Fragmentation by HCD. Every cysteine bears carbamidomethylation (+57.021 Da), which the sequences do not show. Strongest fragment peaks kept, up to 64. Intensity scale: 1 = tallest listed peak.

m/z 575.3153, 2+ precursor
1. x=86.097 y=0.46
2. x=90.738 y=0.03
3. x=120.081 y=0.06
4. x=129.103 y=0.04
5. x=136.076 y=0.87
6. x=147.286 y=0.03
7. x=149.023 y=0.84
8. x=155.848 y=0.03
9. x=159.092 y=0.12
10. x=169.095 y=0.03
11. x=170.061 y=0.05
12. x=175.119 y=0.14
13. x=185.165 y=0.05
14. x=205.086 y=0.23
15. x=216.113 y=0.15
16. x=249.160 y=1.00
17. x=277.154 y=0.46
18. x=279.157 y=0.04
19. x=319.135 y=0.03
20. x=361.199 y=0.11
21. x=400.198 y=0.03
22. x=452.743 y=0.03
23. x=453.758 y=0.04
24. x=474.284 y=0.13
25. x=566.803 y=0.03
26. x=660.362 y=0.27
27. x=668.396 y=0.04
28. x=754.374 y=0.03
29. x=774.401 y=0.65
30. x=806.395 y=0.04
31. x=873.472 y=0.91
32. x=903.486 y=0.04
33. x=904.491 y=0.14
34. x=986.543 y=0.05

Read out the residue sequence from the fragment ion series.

The precursor appears at m/z 575.3153 with charge 2+; its neutral mass is 1148.616 Da.

y series, read from the C-terminus, starting from water plus a proton (19.018):
y1 175.119: +156.101 = R
y2 361.199: +186.080 = W
y3 474.284: +113.085 = L/I
y4 660.362: +186.078 = W
y5 774.401: +114.039 = N
y6 873.472: +99.071 = V
Final y -> MH+: 276.15 = a gap that could be L/I + Y

Sequence with mass gaps: [gap 276.15]VNWLWR. Read L as L or I.

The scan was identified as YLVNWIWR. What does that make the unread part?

YL weighs 276.147, for the gap of 276.15.
Whole peptide: calculated 1148.613 Da, measured 1148.616.

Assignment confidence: confident
Peak identities: 249.16 [a2], 873.47 [y6], 136.08 [Y immonium], 774.40 [y5], 277.15 [b2], 86.10 [L/I immonium], 660.36 [y4], 175.12 [y1], 474.28 [y3], 159.09 [W immonium], 361.20 [y2], 566.80 [precursor-17^2+], 400.20 [VNW internal]